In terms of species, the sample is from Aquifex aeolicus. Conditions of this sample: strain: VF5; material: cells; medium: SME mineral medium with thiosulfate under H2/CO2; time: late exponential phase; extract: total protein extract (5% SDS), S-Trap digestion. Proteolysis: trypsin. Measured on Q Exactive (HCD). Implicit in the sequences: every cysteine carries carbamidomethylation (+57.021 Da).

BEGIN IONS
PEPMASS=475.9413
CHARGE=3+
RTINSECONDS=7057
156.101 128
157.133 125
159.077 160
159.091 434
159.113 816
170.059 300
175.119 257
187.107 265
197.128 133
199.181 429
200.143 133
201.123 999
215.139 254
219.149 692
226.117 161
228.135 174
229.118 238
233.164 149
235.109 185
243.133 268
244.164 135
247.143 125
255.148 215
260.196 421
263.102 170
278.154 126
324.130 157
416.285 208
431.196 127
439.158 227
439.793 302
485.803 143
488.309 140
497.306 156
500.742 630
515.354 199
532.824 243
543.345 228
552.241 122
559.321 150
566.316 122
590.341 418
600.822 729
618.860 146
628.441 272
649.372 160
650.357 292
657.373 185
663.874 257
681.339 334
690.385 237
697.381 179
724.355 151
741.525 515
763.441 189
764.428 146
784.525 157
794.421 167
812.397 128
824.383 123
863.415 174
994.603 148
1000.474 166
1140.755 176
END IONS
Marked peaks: 219.15 [a2]; 741.53 [y7]; 260.20 [y2]; 590.34 [y11^2+]; 439.79 [y8^2+]; 628.44 [y6]; 663.87 [y12^2+]; 532.82 [y10^2+]; 439.16 [DAN(deam)H internal]; 416.29 [y4]; 515.35 [y5]; 324.13 [AN(deam)H internal]; 497.31 [y9^2+]; 247.14 [b2]
Interpretation: VFDAN(deam)HLIVGVLK, confident, 99%
Modifications: deamidation on N5
Calculated mass: 1424.8028 Da
Intensity explained: 26%
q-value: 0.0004
Protein: Isoleucine--tRNA ligase (ileS, O66651)
Order not shown by the fragments: G10-V11, L12-K13